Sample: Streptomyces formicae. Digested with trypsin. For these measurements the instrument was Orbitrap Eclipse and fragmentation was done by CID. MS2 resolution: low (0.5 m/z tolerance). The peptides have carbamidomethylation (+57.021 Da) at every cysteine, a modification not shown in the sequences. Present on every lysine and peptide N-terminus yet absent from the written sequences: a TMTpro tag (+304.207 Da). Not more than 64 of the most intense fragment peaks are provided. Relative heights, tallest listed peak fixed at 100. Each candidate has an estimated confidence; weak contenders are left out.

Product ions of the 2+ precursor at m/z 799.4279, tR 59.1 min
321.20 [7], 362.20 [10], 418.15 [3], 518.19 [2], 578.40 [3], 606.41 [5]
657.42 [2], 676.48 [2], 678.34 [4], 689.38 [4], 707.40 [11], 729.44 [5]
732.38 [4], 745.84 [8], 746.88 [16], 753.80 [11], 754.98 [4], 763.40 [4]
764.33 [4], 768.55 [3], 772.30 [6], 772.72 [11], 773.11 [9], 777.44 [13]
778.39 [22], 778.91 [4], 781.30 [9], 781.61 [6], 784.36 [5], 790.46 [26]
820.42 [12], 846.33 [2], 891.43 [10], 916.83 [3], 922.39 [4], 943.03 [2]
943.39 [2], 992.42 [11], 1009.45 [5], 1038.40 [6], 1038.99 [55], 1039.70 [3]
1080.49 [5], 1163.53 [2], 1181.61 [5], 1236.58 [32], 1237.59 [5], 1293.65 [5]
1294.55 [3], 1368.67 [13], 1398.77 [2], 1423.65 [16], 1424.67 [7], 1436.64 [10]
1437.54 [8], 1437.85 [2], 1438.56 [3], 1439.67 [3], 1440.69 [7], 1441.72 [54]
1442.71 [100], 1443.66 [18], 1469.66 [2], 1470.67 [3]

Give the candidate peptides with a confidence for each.
GPFTAGSSATLER, probability 99%

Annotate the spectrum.
* 362.20 = b1
* 518.19 = y4
* 578.40 = a3
* 606.41 = b3
* 676.48 = y6
* 689.38 = b4-H2O
* 707.40 = b4
* 763.40 = y7
* 778.39 = b5
* 790.46 = parent-H2O^2
* 820.42 = y8
* 891.43 = y9
* 922.39 = b7
* 992.42 = y10
* 1009.45 = b8
* 1080.49 = b9
* 1163.53 = b10-H2O
* 1181.61 = b10
* 1236.58 = y12
* 1237.59 = y12 13C
* 1423.65 = b12
* 1424.67 = b12 13C

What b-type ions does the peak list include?
b1, b3, b4, b5, b7, b8, b9, b10 and b12.

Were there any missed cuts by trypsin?
None.

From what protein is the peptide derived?
Putative integrin-like protein (KY5_4223c, A0A291QC08), residues 211 to 223.